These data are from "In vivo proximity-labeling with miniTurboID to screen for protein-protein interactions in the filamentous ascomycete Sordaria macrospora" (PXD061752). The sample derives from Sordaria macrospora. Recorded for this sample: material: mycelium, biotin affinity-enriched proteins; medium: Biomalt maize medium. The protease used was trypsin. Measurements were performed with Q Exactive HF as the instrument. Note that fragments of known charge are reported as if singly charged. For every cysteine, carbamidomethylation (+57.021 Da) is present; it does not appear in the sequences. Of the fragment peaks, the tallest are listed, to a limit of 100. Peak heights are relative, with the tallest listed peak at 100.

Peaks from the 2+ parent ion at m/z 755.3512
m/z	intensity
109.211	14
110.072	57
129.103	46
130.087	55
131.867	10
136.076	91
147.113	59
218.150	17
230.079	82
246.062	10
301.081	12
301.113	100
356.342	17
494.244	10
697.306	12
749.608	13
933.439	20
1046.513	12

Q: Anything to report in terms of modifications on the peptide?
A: No modifications to list.

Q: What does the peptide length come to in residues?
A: Its length is 13 residues.

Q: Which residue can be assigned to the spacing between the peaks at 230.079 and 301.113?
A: Between the peaks lies a gap of 71.034, matching alanine (A), for which the residue mass is 71.037.

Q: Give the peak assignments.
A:
147.113  y1 +K
218.150  y2 +A
697.306  y6
933.439  y8 +HV
1046.513  y9 +L
230.079  b2 +DN
301.113  b3 +A
129.103  y1-H2O
130.087  y1-NH3
110.072  Imm-H
136.076  Imm-Y

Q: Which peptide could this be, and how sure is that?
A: DNAYLHVDSNYAK [99%]

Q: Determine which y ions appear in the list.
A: y1, y2, y6, y8 and y9.